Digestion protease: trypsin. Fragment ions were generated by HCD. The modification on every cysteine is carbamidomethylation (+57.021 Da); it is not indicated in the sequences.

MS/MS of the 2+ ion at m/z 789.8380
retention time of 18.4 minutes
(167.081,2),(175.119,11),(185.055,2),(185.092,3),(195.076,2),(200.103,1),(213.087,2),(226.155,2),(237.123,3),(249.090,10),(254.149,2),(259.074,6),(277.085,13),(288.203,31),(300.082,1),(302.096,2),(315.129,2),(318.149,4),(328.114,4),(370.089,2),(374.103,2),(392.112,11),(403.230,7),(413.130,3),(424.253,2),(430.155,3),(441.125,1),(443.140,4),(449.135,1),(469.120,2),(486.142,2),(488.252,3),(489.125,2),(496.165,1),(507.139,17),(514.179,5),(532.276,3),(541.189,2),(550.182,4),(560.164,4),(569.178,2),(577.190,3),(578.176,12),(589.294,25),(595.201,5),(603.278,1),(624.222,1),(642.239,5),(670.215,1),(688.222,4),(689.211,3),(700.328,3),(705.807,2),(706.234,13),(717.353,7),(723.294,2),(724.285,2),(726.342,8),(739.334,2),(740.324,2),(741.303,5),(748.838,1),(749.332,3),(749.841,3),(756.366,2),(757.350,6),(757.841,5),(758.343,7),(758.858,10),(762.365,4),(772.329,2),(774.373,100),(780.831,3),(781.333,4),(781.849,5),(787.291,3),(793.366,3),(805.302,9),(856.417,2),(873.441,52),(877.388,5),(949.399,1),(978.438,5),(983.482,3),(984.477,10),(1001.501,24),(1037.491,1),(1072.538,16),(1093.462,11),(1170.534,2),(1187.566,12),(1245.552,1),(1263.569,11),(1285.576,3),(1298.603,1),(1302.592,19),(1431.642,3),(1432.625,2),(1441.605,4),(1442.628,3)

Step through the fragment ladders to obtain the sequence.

The precursor has m/z 789.8380 and charge 2+, which gives a neutral mass of 1577.661 Da.

With water plus a proton (19.018) as the starting point, the y ladder from the C-terminus reads:
y1 175.119: +156.101 = R
y2 288.203: +113.084 = L/I
y3 403.230: +115.027 = D
y4 532.276: +129.046 = E
y5 589.294: +57.018 = G
y6 717.353: +128.059 = Q
y7 774.373: +57.020 = G
y8 873.441: +99.068 = V
y9 1001.501: +128.060 = Q
y10 1072.538: +71.037 = A
y11 1187.566: +115.028 = D
y12 1302.592: +115.026 = D
y13 1431.642: +129.050 = E
From the last y ion up to MH+: 147.03 = M(+15.99)

The b-ion series, read from the N-terminus, with a start of 1.007 (one proton):
b2 277.085: +276.078 = a gap that fits E + M(+15.99) (order open)
b3 392.112: +115.027 = D
b4 507.139: +115.027 = D
b5 578.176: +71.037 = A
b6 706.234: +128.058 = Q
b7 805.302: +99.068 = V

The spectrum is assigned to M[+15.9949]EDDAQVGQGEDLR, calculated mass 1577.663 Da. The ladders do not distinguish L from I.

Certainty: 99%
Identified fragments:
  175.119 y1
  200.103 internal-AQ
  213.087 b2-CH4SO
  249.090 a2
  259.074 b2-H2O
  277.085 b2
  288.203 y2
  302.096 internal-DDA
  315.129 internal-DAQ
  328.114 b3-CH4SO
  374.103 b3-H2O
  392.112 b3
  403.230 y3
  430.155 internal-DDAQ
  443.140 b4-CH4SO
  489.125 b4-H2O
  507.139 b4
  514.179 b5-CH4SO
  532.276 y4
  550.182 a5
  560.164 b5-H2O
  578.176 b5
  589.294 y5
  642.239 b6-CH4SO
  688.222 b6-H2O
  689.211 b6-NH3
  700.328 y6-NH3
  706.234 b6
  717.353 y6
  741.303 b7-CH4SO
  756.366 y7-H2O
  757.350 y7-NH3
  757.841 p-CH4SO++
  758.343 p-CH4SO++ isotope
  774.373 y7
  780.831 p-H2O++
  781.333 p-H2O++ isotope
  787.291 b7-H2O
  805.302 b7
  856.417 y8-NH3
  873.441 y8
  983.482 y9-H2O
  984.477 y9-NH3
  1001.501 y9
  1072.538 y10
  1170.534 y11-NH3
  1187.566 y11
  1285.576 y12-NH3
  1302.592 y12
  1431.642 y13